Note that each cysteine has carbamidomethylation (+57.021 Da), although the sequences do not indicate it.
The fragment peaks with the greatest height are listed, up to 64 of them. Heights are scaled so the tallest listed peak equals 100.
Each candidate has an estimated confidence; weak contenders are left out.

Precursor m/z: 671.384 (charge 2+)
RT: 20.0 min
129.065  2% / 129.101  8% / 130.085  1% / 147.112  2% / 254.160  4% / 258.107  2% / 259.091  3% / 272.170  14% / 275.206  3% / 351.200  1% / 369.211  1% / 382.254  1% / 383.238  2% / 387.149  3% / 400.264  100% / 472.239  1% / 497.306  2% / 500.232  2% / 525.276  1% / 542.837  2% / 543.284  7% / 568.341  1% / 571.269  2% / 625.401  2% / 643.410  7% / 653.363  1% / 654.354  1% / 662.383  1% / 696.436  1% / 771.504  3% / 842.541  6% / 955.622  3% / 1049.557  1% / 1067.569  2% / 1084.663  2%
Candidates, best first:
1. GAEELAKPATVKK: 0.99
Theoretical neutral mass: 1340.7664 Da
Bonds covered: 8 of 12
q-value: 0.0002
Species: Flavobacterium johnsoniae
Order taken from the database: G1-A2, P8-V11
Marked peaks:
147.112 → y1 +K
275.206 → y2 +K
643.410 → y6
771.504 → y7 +K
842.541 → y8 +A
955.622 → y9 +L
1084.663 → y10 +E
542.837 → y10++
129.065 → b2 +GA
258.107 → b3 +E
387.149 → b4 +E
500.232 → b5 +L
571.269 → b6 +A
1067.569 → b11
129.101 → y1-H2O
130.085 → y1-NH3
625.401 → y6-H2O
1049.557 → b11-H2O
472.239 → a5
662.383 → prec-H2O++
369.211 → PATV internal
497.306 → PATVK internal

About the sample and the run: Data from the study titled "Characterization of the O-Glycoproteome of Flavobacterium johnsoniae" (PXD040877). The biological source of the sample is Flavobacterium johnsoniae UW101. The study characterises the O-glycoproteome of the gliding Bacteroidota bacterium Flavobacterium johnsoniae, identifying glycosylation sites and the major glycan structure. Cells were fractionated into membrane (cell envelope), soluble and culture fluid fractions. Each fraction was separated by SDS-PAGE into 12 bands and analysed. The sample: strain: UW101; material: soluble fraction; extract: SDS-PAGE gel bands, trypsin digest. Digestion enzyme: trypsin. MS instrument: Orbitrap Fusion Lumos.